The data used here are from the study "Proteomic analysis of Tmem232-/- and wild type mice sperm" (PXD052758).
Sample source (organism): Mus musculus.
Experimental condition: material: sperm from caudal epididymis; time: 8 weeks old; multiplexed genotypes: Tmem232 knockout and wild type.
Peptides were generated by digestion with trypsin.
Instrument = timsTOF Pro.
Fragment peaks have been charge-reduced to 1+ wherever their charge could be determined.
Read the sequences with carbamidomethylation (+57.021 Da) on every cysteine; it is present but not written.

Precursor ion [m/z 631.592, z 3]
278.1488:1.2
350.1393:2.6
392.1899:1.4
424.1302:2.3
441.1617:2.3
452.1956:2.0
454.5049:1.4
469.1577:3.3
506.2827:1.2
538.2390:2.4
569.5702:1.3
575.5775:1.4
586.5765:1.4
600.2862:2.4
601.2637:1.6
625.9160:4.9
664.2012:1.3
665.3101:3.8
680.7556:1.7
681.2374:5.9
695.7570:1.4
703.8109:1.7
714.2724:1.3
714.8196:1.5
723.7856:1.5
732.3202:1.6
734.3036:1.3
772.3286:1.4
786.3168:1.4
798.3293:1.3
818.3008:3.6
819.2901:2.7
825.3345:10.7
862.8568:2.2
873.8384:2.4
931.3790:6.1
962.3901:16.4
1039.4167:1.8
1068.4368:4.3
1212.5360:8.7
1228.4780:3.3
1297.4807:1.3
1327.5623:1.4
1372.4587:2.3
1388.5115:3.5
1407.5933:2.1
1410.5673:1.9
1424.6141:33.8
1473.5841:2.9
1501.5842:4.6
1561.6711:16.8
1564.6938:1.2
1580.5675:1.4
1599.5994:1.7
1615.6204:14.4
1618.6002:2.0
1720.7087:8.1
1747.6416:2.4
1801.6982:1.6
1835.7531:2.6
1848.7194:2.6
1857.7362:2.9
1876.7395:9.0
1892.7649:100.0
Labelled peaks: 278.1488 y2, 392.1899 y3, 665.3101 y5, 825.3345 y6, 962.3901 y7, 538.2390 y8++, 1212.5360 y9, 1327.5623 y10, 1424.6141 y11, 1561.6711 y12, 1835.7531 y14, 469.1577 b4, 681.2374 b6, 818.3008 b7, 931.3790 b8, 1068.4368 b9, 1228.4780 b10, 1388.5115 b11, 1501.5842 b12, 1615.6204 b13, 873.8384 b14++, 1407.5933 y11-NH3, 703.8109 y11-H2O++, 772.3286 y12-H2O++, 664.2012 b6-NH3, 441.1617 a4, 1473.5841 a12, 625.9160 p-NH3+++, 1892.7649 p, 600.2862 int. PDHLH
Proposed sequence: GNCHPDHLHCCINMK
Certainty: very high
Competing matches: n/a
Theoretical neutral mass: 1891.7698 Da
Matched intensity: 79%
Backbone bonds with an ion: 13 of 14
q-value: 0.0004
Source protein: Beta-defensin 11 (Defb11, Q8R2I7)
Taxon: Mus musculus
Precursor neutral mass: 1891.754 Da
Specificity: one end was not made by the enzyme